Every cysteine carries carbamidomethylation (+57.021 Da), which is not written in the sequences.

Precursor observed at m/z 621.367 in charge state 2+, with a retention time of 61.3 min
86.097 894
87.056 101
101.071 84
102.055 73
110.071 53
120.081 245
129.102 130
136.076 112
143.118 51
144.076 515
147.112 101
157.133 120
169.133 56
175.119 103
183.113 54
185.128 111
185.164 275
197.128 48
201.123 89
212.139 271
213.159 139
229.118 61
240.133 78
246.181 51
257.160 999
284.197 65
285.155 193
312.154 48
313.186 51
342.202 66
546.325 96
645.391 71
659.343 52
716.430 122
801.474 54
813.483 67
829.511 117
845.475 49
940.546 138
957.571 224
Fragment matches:
86.097,L/I immonium
102.055,E immonium
129.102,y1-H2O
147.112,y1
185.164,a2
213.159,b2
284.197,int(LAV)
342.202,b3
801.474,y7
Likeliest peptide: LVEVLELAVEK
Estimated probability: 0.40
Precursor neutral mass: 1240.719 Da

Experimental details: Source species: Phaeodactylum tricornutum. The sample: material: cells. Digestion was done with trypsin. The instrument used was Q Exactive Plus.